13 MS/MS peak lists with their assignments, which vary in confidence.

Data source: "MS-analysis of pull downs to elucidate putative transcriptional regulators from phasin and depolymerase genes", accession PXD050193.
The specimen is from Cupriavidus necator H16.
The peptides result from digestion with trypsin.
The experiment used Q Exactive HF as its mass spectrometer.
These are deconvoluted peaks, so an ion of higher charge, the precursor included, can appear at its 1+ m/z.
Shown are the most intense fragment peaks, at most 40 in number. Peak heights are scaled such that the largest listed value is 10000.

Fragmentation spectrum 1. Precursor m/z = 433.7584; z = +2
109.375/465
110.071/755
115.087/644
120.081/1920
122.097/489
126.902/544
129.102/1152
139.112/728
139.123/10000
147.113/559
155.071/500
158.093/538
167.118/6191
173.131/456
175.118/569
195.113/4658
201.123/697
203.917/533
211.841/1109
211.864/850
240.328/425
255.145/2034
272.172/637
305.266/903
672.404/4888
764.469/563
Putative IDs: no reliable match
Precursor neutral mass: 865.502 Da

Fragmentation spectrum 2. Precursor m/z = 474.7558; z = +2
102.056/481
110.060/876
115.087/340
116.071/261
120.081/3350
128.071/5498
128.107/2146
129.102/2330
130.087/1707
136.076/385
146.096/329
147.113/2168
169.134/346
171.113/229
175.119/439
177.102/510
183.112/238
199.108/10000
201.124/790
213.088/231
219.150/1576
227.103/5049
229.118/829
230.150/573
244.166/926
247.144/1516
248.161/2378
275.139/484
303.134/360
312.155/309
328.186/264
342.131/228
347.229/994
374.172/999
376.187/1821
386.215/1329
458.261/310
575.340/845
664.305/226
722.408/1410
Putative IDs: unassigned
Precursor neutral mass: 947.497 Da

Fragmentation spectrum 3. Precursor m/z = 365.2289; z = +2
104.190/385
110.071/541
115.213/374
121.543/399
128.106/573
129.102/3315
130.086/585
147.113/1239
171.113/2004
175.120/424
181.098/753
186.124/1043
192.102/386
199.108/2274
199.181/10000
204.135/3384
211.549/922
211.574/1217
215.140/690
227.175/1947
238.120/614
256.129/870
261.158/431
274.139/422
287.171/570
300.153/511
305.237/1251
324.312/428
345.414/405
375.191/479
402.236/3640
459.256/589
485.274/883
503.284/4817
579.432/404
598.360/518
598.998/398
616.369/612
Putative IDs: {"LITPTGK": "85%", "something else": "15%"}
Theoretical neutral mass: 728.4432 Da
Precursor error: +0.0 ppm
Bond coverage: 5 of 6
Protein: Nitrite reductase (nirS, Q0JYW5)
Taxon: Cupriavidus necator
Precursor neutral mass: 728.443 Da
Annotation: {"y1-H2O": 129.102, "y1-NH3": 130.086, "y1": 147.113, "int(TP-CO)": 171.113, "int(TP-H2O)": 181.098, "y2-H2O": 186.124, "int(TP)": 199.108, "a2": 199.181, "y2": 204.135, "int(IT)": 215.140, "b2": 227.175, "int(PTG-H2O)": 238.120, "int(PTG)": 256.129, "y3-H2O": 287.171, "y4": 402.236, "y5-H2O": 485.274, "y5": 503.284, "y6-H2O": 598.360, "y6": 616.369}

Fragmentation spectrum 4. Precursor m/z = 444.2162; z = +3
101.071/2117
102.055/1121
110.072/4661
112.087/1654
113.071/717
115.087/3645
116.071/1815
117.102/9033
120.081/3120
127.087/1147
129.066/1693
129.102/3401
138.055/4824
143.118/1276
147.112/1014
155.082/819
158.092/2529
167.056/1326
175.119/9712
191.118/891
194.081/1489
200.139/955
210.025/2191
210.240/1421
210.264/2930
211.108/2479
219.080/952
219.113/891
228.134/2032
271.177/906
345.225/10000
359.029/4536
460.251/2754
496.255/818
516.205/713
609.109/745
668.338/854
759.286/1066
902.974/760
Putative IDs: no reliable match
Precursor neutral mass: 1329.627 Da

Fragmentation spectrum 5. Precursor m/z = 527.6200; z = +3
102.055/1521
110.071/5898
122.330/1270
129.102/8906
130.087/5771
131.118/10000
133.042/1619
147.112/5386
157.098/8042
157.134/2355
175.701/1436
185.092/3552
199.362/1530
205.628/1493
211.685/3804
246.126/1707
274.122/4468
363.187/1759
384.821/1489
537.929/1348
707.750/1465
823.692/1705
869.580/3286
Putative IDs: no confident match
Precursor neutral mass: 1579.838 Da

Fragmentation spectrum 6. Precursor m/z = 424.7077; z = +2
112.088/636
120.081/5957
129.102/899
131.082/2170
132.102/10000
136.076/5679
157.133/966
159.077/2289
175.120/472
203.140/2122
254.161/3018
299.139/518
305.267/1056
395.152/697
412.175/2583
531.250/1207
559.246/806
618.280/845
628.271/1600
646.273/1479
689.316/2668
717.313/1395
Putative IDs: no peptide assigned
Precursor neutral mass: 847.401 Da

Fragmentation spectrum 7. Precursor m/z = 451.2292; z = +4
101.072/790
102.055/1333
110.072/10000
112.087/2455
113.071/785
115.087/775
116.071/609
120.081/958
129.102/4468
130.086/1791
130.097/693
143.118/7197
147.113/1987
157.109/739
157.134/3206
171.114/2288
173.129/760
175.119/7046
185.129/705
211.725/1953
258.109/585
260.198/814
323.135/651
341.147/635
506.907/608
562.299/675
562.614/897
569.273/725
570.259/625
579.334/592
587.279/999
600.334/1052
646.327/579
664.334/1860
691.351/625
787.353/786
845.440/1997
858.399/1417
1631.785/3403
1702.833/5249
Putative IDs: {"VAIDRESGEHETFRR": "90%"}
Theoretical neutral mass: 1800.8867 Da
Precursor error: +0.5 ppm
Bond coverage: 6 of 14
Protein: Transcription termination/antitermination protein NusA (nusA, Q0K9B8)
Taxon: Cupriavidus necator
Precursor neutral mass: 1800.888 Da
Annotation: {"Imm-E": 102.055, "Imm-H": 110.072, "Imm-R-NH3": 112.087, "Imm-F": 120.081, "a2": 143.118, "y1-H2O": 157.109, "int(AI-CO)": 157.134, "b2": 171.114, "y1": 175.119, "int(AI)": 185.129, "y12(3+)": 506.907, "y4-NH3": 562.299, "y4": 579.334, "y5-NH3": 691.351, "y6": 845.440, "y13": 1631.785, "y14": 1702.833}

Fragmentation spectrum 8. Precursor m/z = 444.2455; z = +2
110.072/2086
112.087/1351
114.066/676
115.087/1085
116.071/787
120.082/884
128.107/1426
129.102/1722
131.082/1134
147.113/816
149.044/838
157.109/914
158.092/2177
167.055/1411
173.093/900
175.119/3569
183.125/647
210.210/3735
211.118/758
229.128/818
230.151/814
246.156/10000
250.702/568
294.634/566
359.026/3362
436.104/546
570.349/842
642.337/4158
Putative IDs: none found
Precursor neutral mass: 886.476 Da

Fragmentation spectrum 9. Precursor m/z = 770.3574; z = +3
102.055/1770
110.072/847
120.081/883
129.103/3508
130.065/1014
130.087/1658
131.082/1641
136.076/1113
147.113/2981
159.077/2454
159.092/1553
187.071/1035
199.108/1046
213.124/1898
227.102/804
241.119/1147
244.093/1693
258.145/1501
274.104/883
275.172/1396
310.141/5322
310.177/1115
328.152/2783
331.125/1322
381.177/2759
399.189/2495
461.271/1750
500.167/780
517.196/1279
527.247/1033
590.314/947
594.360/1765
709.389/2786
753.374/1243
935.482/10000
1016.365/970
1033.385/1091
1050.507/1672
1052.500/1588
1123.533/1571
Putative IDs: none found
Precursor neutral mass: 2308.050 Da

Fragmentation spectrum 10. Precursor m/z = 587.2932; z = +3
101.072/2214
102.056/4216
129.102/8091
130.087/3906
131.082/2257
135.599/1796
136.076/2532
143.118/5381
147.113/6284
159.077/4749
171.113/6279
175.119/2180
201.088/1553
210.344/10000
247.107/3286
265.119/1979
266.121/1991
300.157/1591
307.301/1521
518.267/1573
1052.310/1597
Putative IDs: no reliable match
Precursor neutral mass: 1758.858 Da

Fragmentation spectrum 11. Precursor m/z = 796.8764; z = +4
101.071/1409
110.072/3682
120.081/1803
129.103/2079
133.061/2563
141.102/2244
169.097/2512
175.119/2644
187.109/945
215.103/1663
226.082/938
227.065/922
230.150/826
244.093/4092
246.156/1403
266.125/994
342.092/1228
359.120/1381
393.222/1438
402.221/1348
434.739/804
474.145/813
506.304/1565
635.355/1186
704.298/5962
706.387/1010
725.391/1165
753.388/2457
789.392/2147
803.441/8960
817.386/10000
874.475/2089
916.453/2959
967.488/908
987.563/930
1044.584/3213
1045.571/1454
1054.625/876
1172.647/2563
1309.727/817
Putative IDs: none found
Precursor neutral mass: 3183.476 Da

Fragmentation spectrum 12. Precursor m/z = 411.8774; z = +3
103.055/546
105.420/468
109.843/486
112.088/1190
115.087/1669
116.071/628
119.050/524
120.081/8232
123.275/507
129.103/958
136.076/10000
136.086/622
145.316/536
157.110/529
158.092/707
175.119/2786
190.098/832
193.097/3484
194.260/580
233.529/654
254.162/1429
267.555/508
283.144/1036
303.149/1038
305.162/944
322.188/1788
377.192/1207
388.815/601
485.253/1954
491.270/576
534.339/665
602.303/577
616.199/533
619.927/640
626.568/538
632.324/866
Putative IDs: none found
Precursor neutral mass: 1232.610 Da

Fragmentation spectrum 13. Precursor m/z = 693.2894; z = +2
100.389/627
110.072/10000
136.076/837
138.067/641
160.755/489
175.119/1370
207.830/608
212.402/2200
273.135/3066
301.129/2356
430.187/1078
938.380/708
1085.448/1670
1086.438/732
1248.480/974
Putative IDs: {"HYFQC[Carbamidomethyl]LSC[Carbamidomethyl]DR": "85%", "something else": "15%"}
Theoretical neutral mass: 1384.5652 Da
Precursor error: -0.7 ppm
Bond coverage: 3 of 9
Protein: Ferric uptake regulation protein (fur, Q0K348)
Taxon: Cupriavidus necator
Precursor neutral mass: 1384.564 Da
Annotation: {"Imm-H": 110.072, "Imm-Y": 136.076, "y1": 175.119, "a2": 273.135, "b2": 301.129, "b3-H2O": 430.187, "y7": 938.380, "y8": 1085.448}